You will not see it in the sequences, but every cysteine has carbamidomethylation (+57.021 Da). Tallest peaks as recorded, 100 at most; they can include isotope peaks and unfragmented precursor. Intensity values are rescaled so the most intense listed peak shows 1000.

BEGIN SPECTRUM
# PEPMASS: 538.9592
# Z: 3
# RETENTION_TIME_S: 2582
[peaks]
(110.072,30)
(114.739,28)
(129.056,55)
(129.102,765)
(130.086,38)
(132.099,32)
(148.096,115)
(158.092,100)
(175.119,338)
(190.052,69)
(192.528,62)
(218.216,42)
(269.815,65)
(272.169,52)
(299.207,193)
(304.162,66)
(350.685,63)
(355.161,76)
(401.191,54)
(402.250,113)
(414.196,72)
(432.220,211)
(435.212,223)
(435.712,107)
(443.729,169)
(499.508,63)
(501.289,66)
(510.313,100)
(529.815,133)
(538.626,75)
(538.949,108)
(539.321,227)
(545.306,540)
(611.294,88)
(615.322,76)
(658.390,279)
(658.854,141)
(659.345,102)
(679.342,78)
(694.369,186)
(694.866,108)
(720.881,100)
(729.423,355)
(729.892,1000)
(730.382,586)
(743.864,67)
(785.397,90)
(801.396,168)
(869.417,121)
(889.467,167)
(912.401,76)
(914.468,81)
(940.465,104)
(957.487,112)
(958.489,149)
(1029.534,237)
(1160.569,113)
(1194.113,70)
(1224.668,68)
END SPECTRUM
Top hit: (me2)-QAAK(me2)MANDAILQER
Certainty: 90%
Modified residues: dimethylation on the N-terminus and dimethylation on K4; Error: -0.1 ppm; Backbone bonds with an ion: 12 of 13; From protein: Nuclear receptor coactivator 5 (Ncoa5, Q91W39); Protein positions: 312-325
Annotation: y13^2+ 729.892, a1 129.102, y4 545.306, y6 729.423, y1 175.119, y5 658.390, y9 1029.534, b8-NH3^2+ 435.212, y3 432.220, int(AAK(me2)) 299.207, y12^2+ 694.369, b8^2+ 443.729, y8 958.489, y11^2+ 658.854, b8-NH3 869.417, y10 1160.569, b9 957.487, y12^2+ M+1 694.866, b8-NH3^2+ M+1 435.712, b9-NH3 940.465, b13^2+ 720.881, y1-NH3 158.092, int(NDAI) 414.196, y2 304.162

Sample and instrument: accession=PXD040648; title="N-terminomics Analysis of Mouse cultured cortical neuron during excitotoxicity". Taxon: Mus musculus. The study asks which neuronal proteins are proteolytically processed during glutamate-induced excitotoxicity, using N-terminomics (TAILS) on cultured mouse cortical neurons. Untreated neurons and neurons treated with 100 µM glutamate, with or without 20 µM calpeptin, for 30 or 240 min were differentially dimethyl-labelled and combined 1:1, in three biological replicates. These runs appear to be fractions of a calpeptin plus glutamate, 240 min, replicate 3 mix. Sample details: strain: C57BL/6; material: primary cortical neurons (embryonic, 7 days in vitro); medium: neurobasal medium with B27; extract: N-terminal peptide enrichment (TAILS); fraction: fraction 1. For digestion, trypsin was used. Mass spectrometer LTQ Orbitrap, fragmentation HCD.